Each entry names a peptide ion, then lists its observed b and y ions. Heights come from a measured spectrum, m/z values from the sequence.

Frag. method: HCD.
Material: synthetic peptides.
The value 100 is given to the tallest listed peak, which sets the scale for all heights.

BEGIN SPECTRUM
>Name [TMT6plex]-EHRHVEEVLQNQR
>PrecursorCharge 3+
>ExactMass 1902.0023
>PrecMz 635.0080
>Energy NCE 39
mz  rel. int. (%)  label
175.119  67  y1
303.178  11  y2
326.690  33  b3²⁺
359.213  56  b1
395.220  22  b4²⁺
417.220  11  y3
444.754  11  b5²⁺
496.272  22  b2
509.275  33  b6²⁺
545.279  33  y4
573.796  100  b7²⁺
623.331  78  b8²⁺
652.373  11  b3
658.363  44  y5
679.873  44  b9²⁺
743.902  22  b10²⁺
757.432  33  y6
772.906  44  y12²⁺
800.923  11  b11²⁺
864.953  22  b12²⁺
886.474  22  y7
1015.517  44  y8
1114.585  22  y9
1251.644  11  y10
END SPECTRUM

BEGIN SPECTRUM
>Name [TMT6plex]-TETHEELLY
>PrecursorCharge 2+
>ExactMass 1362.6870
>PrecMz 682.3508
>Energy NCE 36
mz  rel. int. (%)  label
182.081  3  y1
295.165  3  y2
331.218  2  b1
349.687  33  b4²⁺
414.208  63  b5²⁺
460.260  11  b2
478.730  100  b6²⁺
535.272  15  b7²⁺
561.308  28  b3
698.367  18  b4
827.410  6  b5
956.452  8  b6
1069.536  2  b7
END SPECTRUM

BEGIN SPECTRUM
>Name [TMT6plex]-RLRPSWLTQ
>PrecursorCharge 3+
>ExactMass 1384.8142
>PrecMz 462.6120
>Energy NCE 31
mz  rel. int. (%)  label
147.076  79  y1
193.639  2  b1²⁺
248.124  37  y2
328.232  6  b3²⁺
513.314  68  b6²⁺
569.856  100  b7²⁺
620.380  57  b8²⁺
1025.621  2  b6
END SPECTRUM

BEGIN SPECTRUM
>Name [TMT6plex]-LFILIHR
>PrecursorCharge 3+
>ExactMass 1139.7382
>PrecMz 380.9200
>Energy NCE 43
mz  rel. int. (%)  label
156.593  5  y2²⁺
175.119  57  y1
312.178  26  y2
343.254  100  b1
425.262  26  y3
490.323  75  b2
538.346  14  y4
603.407  13  b3
END SPECTRUM

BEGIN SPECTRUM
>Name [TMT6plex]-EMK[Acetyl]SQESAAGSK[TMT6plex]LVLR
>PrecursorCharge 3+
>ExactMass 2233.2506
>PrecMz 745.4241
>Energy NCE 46
mz  rel. int. (%)  label
175.119  84  y1
288.203  12  y2
330.683  6  b3²⁺
359.213  100  b1
374.199  9  b4²⁺
387.271  11  y3
438.228  2  b5²⁺
490.253  42  b2
500.355  10  y4
501.337  6  y7²⁺
502.750  3  b6²⁺
536.856  3  y8²⁺
615.890  2  y10²⁺
660.359  53  b3
747.391  24  b4
875.449  8  b5
1001.667  5  y7
1004.492  6  b6
1072.704  6  y8
1091.524  3  b7
1143.741  4  y9
1230.773  5  y10
1574.906  2  y13
END SPECTRUM

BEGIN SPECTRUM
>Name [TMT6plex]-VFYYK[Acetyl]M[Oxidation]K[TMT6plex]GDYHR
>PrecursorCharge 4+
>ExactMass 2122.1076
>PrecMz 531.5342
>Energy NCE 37
mz  rel. int. (%)  label
156.593  2  y2²⁺
175.119  31  y1
238.124  7  y3²⁺
312.178  9  y2
324.148  3  y5²⁺
329.239  49  b1
441.234  2  y8³⁺
475.241  48  y3
476.307  100  b2
486.773  2  b5²⁺
502.777  54  y6²⁺
576.295  49  y7²⁺
590.268  5  y4
639.370  84  b3
647.290  24  y5
661.348  24  y8²⁺
742.880  10  y9²⁺
802.434  21  b4
972.539  5  b5
END SPECTRUM

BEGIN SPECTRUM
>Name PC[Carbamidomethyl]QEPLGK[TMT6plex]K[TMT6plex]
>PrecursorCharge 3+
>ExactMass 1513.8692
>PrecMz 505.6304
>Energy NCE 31
mz  rel. int. (%)  label
258.091  19  b2
376.276  8  y1
386.149  8  b3
395.781  7  y3²⁺
452.323  5  y4²⁺
500.850  100  y5²⁺
515.192  12  b4
565.371  29  y6²⁺
629.400  44  y7²⁺
709.416  27  y8²⁺
1000.692  1  y5
END SPECTRUM

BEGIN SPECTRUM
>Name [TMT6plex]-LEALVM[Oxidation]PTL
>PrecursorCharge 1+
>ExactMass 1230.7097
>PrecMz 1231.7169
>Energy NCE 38
mz  rel. int. (%)  label
233.150  3  y2
330.202  7  y3
343.254  18  b1
472.297  51  b2
477.238  1  y4
543.334  91  b3
656.418  100  b4
755.486  52  b5
902.522  5  b6
END SPECTRUM